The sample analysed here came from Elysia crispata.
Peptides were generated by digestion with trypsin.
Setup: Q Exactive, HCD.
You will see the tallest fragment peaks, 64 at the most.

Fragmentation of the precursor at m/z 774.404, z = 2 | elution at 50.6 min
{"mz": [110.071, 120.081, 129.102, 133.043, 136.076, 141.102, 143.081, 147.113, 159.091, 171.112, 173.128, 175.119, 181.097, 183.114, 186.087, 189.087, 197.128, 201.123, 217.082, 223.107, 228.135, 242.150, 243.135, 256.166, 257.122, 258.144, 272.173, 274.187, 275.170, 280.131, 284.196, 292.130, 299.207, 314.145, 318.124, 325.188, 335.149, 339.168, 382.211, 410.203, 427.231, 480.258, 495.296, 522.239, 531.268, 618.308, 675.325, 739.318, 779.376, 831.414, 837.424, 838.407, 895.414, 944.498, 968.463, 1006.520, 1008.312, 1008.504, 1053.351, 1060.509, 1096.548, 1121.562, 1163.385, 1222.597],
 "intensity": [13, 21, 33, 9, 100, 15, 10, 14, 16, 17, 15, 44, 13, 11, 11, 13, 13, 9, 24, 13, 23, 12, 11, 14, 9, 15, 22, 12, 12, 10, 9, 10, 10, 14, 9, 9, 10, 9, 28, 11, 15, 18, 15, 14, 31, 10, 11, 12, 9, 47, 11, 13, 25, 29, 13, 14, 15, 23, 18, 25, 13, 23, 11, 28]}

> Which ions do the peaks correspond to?
133.043,C(cam) immonium
171.112,b2
175.119,y1
242.150,b3
257.122,internal ANA
284.196,internal ILG
314.145,internal GANA
318.124,y2-17
335.149,y2
339.168,b4-17
410.203,b5-17
427.231,b5
675.325,y6-64
739.318,y6
831.414,y8-64
895.414,y8
944.498,y9-64
1008.504,y9
1121.562,y10

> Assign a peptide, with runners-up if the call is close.
LGANAILGVSM[Oxidation]AVC[Carbamidomethyl]R (prob. 0.99)

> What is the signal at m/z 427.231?
m/z 427.231 is b5: the first 5 residues (LGANA), charge 1+.